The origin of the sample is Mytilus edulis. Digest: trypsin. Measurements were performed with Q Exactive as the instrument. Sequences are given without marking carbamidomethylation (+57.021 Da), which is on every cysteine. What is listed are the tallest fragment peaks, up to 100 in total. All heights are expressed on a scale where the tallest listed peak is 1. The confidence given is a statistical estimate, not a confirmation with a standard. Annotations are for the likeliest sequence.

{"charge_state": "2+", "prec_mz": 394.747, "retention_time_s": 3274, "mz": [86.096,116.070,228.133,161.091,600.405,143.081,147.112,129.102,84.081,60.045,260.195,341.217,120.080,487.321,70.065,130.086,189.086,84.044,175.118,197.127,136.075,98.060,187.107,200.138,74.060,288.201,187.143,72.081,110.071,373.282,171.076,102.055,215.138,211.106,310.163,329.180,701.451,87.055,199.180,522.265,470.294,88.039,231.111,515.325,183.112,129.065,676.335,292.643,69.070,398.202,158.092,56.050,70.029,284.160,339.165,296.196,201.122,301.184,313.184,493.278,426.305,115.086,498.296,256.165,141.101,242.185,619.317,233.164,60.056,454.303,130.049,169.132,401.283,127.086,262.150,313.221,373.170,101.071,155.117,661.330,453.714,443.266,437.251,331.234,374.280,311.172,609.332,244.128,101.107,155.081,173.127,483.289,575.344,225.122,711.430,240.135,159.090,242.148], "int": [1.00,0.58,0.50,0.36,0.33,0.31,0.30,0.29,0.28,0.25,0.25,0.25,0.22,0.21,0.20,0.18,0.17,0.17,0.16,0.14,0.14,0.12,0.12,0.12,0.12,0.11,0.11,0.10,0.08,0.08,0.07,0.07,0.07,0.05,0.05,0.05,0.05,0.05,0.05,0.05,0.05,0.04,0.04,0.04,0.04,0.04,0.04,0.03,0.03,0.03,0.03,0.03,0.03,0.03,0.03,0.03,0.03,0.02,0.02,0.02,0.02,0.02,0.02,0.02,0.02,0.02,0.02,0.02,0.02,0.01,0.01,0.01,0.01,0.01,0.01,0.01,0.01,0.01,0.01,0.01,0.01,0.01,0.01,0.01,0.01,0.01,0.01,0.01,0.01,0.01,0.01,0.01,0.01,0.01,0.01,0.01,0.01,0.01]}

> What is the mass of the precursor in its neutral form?
787.479 Da [(m/z − 1.00728) × 2].

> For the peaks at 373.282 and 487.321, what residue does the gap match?
Subtraction gives 114.039, which matches the residue mass of asparagine (N) (114.043).

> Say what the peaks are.
147.112 (y1+ +K), 260.195 (y2+ +L), 373.282 (y3+ +I), 487.321 (y4+ +N), 600.405 (y5+ +L), 701.451 (y6+ +T), 189.086 (b2+ +ST), 129.102 (y1-H2O+), 130.086 (y1-NH3+), 242.185 (y2-H2O+), 470.294 (y4-NH3+), 171.076 (b2-H2O+), 284.160 (b3-H2O+), 398.202 (b4-H2O+), 60.045 (a1+), 161.091 (a2+), 311.172 (TLN-H2O internal), 329.180 (TLN internal), 341.217 (LNI internal), 454.303 (LNIL internal), 74.060 (T immonium), 84.081 (K-NH3 immonium), 86.096 (L/I immonium), 87.055 (N immonium), 101.107 (K immonium)

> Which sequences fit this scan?
STLNILK, probability 0.85 or STLNLIK, probability 0.10
These differ only by I and L, which have the same mass.